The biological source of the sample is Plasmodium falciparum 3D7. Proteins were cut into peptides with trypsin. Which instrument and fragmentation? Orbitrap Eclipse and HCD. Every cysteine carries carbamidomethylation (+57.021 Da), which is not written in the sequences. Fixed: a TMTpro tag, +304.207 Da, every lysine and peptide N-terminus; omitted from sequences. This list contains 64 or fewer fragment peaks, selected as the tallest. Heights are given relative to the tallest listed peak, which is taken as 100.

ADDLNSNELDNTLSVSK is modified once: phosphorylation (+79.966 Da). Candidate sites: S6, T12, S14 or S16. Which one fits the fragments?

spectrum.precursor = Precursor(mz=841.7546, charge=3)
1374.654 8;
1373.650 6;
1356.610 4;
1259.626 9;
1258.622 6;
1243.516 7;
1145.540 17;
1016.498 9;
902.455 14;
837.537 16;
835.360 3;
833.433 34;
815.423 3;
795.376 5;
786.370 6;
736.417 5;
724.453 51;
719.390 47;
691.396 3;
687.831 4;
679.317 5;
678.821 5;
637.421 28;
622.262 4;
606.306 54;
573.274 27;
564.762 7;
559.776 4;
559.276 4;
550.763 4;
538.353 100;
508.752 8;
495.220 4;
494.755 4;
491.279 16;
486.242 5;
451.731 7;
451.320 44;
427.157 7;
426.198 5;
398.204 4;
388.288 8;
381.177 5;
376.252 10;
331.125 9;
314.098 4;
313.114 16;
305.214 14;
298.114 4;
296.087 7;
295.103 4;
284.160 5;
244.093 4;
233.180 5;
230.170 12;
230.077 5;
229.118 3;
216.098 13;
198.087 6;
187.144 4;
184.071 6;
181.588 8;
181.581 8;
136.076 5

There is a fit between b8 at 1243.516 and b9 at 1356.610 and S6, and none between b8 at 1243.516 and b9 at 1356.610 and T12. Putting the modification on S6 matches y4 at 724.453, y5 at 837.537 and b8 at 1243.516; putting it on S14 does not. S6, not S16, is consistent with y2 at 538.353, y3 at 637.421 and y4 at 724.453. ADDLNS(+79.97)NELDNTLSVSK, modified at S6.

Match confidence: 0.99
Identified fragments:
  198.087 NT-18 internal
  216.098 NT internal
  229.118 DL internal
  230.077 DN internal
  244.093 NE internal
  305.214 intact tag
  313.114 DNT-18 internal
  331.125 DNT internal
  376.252 b1
  451.320 y1
  491.279 b2
  538.353 y2
  606.306 b3
  637.421 y3
  691.396 a4
  719.390 b4
  724.453 y4
  815.423 b5-18
  833.433 b5
  837.537 y5
  902.455 b6-98
  1016.498 b7-98
  1145.540 b8-98
  1243.516 b8
  1258.622 b9-98
  1356.610 b9
  1373.650 b10-98
  1374.654 b10-98 13C